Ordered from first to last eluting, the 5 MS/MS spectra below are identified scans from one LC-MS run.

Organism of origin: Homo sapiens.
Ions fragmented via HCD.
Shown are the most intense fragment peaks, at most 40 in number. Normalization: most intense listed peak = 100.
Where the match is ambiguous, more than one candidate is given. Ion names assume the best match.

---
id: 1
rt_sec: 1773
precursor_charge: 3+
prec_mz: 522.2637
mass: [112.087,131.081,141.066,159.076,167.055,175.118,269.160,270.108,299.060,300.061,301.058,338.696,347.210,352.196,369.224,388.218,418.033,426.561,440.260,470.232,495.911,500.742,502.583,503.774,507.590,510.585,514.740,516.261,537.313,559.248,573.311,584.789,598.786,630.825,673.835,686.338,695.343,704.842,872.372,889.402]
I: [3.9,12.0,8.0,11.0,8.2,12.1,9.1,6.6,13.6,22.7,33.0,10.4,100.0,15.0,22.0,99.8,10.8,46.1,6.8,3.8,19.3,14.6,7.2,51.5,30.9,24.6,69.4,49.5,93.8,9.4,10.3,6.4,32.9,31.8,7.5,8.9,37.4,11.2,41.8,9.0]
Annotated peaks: 175.118 = y1, 369.224 = y3, 440.260 = y4, 537.313 = y5, 269.160 = y5(2+), 347.210 = y6(2+), 503.774 = y9(2+), 426.561 = y11(3+), 159.076 = b2, 559.248 = b5, 872.372 = b8, 514.740 = b9(2+), 598.786 = b11(2+), 352.196 = y3-17, 338.696 = y6-17(2+), 573.311 = y10-17(2+), 630.825 = y11-17(2+), 695.343 = y12-17(2+), 141.066 = b2-18, 270.108 = b3-18, 131.081 = a2, 516.261 = prec-18(3+), 470.232 = int. DRPT, 112.087 = imm. R-17
Top hit: GTEDRPTDRPAPPR, 99%
Modified residues: none; Source protein: Protein LSM14 homolog B (LSM14B, Q9BX40); Protein's organism: Homo sapiens; Neutral mass: 1563.769 Da

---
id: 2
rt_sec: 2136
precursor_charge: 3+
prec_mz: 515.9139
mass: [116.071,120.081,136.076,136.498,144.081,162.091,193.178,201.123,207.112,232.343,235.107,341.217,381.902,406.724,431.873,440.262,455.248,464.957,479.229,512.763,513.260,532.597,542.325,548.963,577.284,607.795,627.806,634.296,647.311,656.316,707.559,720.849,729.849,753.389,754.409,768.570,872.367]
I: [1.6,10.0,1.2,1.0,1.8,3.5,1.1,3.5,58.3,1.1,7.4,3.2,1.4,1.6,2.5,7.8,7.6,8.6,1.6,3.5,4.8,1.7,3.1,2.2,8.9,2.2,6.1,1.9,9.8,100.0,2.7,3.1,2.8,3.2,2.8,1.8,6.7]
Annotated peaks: 116.071 = y1, 440.262 = y4, 753.389 = y7, 455.248 = y8(2+), 512.763 = y9(2+), 577.284 = y10(2+), 627.806 = y11(2+), 656.316 = y12(2+), 729.849 = y13(2+), 235.107 = b2, 647.311 = y12-18(2+), 720.849 = y13-18(2+), 207.112 = a2, 120.081 = imm. F
Top hit: SFGTEDRPTDRPAP, 99%
Modified residues: none; Source protein: Protein LSM14 homolog B (LSM14B, Q9BX40); Protein's organism: Homo sapiens; Neutral mass: 1544.720 Da

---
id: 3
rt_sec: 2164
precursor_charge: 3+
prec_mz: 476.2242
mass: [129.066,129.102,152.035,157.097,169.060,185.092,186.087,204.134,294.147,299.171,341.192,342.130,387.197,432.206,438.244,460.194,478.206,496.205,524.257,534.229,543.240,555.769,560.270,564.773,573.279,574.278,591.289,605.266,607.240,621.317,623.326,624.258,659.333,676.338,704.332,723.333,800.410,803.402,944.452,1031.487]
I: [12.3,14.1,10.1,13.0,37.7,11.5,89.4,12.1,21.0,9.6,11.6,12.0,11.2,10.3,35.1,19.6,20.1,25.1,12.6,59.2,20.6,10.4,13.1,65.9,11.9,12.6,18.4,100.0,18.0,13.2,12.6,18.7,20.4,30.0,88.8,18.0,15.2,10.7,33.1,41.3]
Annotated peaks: 294.147 = y2, 496.205 = y4, 624.258 = y5, 723.333 = y6, 534.229 = b4, 605.266 = b5, 704.332 = b6, 803.402 = b7, 129.102 = y1-18, 432.206 = y4-64, 607.240 = y5-17, 659.333 = y6-64, 676.338 = a6
Top hit: RFDDAVVQSDM[+15.9949]K, 90%
Modified residues: oxidation on M11; Neutral mass: 1425.651 Da

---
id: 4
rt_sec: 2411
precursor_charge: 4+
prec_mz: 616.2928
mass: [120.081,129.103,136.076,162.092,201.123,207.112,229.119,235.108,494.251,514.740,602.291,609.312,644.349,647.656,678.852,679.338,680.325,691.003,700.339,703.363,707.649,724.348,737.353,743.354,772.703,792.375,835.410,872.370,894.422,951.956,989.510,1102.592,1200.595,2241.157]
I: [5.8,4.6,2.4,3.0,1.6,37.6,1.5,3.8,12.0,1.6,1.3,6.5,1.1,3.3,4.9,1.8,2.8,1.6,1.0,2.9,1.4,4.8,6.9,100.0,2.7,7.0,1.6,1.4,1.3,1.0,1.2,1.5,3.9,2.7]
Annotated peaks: 1200.595 = y10, 678.852 = y11(2+), 835.410 = y14(2+), 609.312 = y15(3+), 647.656 = y16(3+), 724.348 = y18(3+), 743.354 = y19(3+), 792.375 = y20(3+), 235.108 = b2, 680.325 = b12(2+), 207.112 = a2, 120.081 = imm. F, 136.076 = imm. Y
Top hit: SFGTEDRPTDRPAPPREEIYE, 90%
Modified residues: none; Source protein: Protein LSM14 homolog B (LSM14B, Q9BX40); Protein's organism: Homo sapiens; Neutral mass: 2461.142 Da

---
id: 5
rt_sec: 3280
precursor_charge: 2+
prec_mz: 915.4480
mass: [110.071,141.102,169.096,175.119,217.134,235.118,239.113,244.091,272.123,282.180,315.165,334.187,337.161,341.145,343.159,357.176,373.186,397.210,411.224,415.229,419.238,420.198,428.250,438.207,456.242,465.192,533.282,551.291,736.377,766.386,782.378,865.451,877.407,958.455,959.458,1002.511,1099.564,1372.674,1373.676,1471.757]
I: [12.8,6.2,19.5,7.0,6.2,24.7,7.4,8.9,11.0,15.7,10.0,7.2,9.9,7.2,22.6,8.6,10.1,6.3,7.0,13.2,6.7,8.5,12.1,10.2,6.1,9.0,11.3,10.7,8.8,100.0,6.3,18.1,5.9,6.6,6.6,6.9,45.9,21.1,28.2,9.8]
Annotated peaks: 175.119 = y1, 419.238 = y3, 766.386 = y6, 865.451 = y7, 1002.511 = y8, 1099.564 = y9, 736.377 = y12(2+), 272.123 = b3, 341.145 = b4-18, 235.118 = int. PH, 334.187 = int. PHV, 343.159 = int. SASP, 373.186 = int. PFQ, 110.071 = imm. H
Top hit: [+42.0106]-ASASPFQPHVPYSPFR, 99%
Modified residues: acetylation on the N-terminus; Source protein: Protein LSM14 homolog B (LSM14B, Q9BX40); Protein's organism: Homo sapiens; Neutral mass: 1828.881 Da